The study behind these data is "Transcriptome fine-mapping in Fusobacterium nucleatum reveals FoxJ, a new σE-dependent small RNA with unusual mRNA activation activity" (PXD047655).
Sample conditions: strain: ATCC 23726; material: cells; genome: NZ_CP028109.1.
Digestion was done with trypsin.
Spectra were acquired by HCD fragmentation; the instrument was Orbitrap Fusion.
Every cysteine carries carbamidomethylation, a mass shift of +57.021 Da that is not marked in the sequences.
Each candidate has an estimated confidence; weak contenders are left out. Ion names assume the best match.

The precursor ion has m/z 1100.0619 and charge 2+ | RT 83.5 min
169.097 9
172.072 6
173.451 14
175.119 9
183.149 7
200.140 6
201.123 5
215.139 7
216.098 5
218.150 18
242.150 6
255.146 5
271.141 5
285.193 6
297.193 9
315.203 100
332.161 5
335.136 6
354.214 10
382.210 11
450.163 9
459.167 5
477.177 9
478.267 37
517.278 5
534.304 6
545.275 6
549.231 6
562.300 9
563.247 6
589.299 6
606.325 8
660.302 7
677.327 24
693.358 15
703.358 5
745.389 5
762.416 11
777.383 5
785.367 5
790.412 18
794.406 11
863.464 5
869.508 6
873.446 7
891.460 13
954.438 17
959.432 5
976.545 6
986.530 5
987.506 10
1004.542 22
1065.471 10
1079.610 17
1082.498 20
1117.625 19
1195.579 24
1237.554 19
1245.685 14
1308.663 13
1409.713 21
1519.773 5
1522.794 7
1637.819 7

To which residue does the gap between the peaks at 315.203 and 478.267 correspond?
The peaks are 163.064 apart, matching tyrosine (Y) with residue mass 163.063.

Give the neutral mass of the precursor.
Subtract 1.00728 from the m/z and multiply the result by 2: 2198.109 Da.

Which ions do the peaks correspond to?
218.150 is y(2) +AK, 315.203 is y(3) +P, 478.267 is y(4) +Y, 606.325 is y(5) +Q, 693.358 is y(6) +S, 794.406 is y(7) +T, 954.438 is y(8) +C, 1082.498 is y(9) +Q, 1195.579 is y(10) +L, 1308.663 is y(11) +L, 1409.713 is y(12) +T, 1522.794 is y(13) +I, 1637.819 is y(14) +D, 285.193 is b(3) +KVG, 562.300 is b(5) +NY, 677.327 is b(6) +D, 790.412 is b(7) +I, 891.460 is b(8) +T, 1004.542 is b(9) +L, 1117.625 is b(10) +L, 1245.685 is b(11) +Q, 703.358 is b(12) 2+ +C, 200.140 is y(2)-H2O, 201.123 is y(2)-NH3, 297.193 is y(3)-H2O, 589.299 is y(5)-NH3, 777.383 is y(7)-NH3, 1065.471 is y(9)-NH3, 382.210 is b(4)-NH3, 545.275 is b(5)-NH3, 660.302 is b(6)-NH3, 873.446 is b(8)-H2O, 986.530 is b(9)-H2O, 534.304 is a(5), 762.416 is a(7), 863.464 is a(8), 976.545 is a(9), 169.097 is internal PA, 172.072 is internal GN, 215.139 is internal IT, 216.098 is internal SQ, 242.150 is internal LQ, 271.141 is internal VGN, 332.161 is internal YPA, 335.136 is internal GNY, 450.163 is internal GNYD, 477.177 is internal QCTS

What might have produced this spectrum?
1) KVGNYDITLLQCTSQYPAK (prob. 0.99)

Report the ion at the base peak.
What appears at m/z 315.203 is y(3), namely the last 3 residues (PAK), charge 1+.

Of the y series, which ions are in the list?
y2, y3, y4, y5, y6, y7, y8, y9, y10, y11, y12, y13 and y14.

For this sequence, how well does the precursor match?
The m/z should be 1100.0594 in theory, so the error is +2.3 ppm.